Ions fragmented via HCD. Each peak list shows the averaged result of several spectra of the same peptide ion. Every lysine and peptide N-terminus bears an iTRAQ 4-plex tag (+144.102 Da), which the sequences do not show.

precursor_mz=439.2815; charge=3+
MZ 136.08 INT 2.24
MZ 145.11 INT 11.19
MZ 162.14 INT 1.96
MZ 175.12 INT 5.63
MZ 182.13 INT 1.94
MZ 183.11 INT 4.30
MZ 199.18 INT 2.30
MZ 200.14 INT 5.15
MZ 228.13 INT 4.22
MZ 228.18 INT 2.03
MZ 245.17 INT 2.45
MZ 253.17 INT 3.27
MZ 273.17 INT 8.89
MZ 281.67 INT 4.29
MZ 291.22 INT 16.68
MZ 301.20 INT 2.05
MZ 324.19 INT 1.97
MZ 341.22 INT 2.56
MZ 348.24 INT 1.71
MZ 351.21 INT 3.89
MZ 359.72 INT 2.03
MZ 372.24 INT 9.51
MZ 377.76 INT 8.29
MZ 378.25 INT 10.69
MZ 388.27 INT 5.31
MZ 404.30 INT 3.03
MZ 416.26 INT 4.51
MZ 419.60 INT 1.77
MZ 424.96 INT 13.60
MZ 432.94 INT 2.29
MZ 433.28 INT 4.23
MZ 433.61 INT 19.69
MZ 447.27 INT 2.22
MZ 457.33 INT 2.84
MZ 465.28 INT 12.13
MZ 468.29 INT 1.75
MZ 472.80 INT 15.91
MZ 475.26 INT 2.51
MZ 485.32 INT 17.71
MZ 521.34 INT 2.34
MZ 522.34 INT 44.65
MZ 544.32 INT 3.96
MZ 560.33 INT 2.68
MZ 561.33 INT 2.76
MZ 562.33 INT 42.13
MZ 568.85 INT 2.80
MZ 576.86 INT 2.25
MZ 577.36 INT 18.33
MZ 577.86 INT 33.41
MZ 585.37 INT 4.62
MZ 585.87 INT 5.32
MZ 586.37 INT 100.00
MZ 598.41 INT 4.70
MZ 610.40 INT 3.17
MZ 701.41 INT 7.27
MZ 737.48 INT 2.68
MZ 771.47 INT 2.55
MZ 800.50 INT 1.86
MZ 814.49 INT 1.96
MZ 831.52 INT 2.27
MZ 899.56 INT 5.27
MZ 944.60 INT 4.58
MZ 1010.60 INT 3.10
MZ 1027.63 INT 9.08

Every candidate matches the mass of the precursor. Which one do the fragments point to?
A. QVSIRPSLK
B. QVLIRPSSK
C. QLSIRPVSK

Selected: B, QVLIRPSSK. b and y ions matched in the spectrum: 7 for A, 16 for B and 5 for C.

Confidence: 99%
Peak labels: 145.11 is whole tag; 245.17 is a1+; 273.17 is b1+; 281.67 is y4++; 291.22 is y1+; 351.21 is y5-NH3++; 359.72 is y5++; 372.24 is b2+; 377.76 is b5++; 378.25 is y2+; 416.26 is y6++; 433.28 is p-H2O+++; 433.61 is p-NH3+++; 447.27 is y3-H2O+; 457.33 is a3+; 465.28 is y3+; 468.29 is b3-NH3+; 472.80 is y7++; 485.32 is b3+; 522.34 is y8++; 544.32 is y4-H2O+; 562.33 is y4+; 598.41 is b4+; 701.41 is y5-NH3+; 737.48 is b5-NH3+; 814.49 is y6-NH3+; 831.52 is y6+; 944.60 is y7+